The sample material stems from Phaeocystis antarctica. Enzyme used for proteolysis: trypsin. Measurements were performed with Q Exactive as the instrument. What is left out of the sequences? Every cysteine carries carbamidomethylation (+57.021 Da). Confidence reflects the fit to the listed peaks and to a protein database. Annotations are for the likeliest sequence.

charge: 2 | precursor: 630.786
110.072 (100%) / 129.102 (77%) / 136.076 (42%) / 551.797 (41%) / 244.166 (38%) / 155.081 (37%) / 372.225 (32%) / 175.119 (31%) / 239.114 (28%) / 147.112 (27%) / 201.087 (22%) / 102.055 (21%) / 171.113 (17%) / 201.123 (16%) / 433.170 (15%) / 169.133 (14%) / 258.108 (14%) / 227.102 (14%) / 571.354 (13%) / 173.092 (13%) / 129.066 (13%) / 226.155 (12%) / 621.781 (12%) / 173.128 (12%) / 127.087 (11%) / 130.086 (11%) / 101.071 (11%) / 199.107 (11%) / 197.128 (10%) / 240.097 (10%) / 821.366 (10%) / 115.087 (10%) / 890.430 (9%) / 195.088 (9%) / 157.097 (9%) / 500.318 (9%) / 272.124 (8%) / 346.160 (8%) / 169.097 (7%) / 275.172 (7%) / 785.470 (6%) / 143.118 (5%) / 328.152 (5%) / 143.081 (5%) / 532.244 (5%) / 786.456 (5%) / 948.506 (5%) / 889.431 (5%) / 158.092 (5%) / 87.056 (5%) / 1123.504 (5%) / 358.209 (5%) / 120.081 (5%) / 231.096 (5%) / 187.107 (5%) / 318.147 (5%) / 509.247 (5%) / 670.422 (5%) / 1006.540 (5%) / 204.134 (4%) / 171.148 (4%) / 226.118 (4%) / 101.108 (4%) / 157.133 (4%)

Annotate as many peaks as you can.
147.112 y_1 +K, 244.166 y_2 +P, 358.209 y_3 +N, 1123.504 y_9, 239.114 b_2 +HT, 129.102 y_1-H2O, 130.086 y_1-NH3, 226.155 y_2-H2O, 621.781 precursor-H2O++, 87.056 N immonium, 101.108 K immonium, 102.055 E immonium, 110.072 H immonium, 136.076 Y immonium

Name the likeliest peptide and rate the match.
  HTYEGEWNPK	99%

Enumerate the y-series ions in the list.
y1, y2, y3 and y9.

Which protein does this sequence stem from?
Transmembrane 9 superfamily member (PANT1444_LOCUS2189, A0A7S0HB10), residues 134 to 143.

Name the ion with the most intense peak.
The signal at m/z 110.072 is annotated H immonium: the immonium ion of histidine.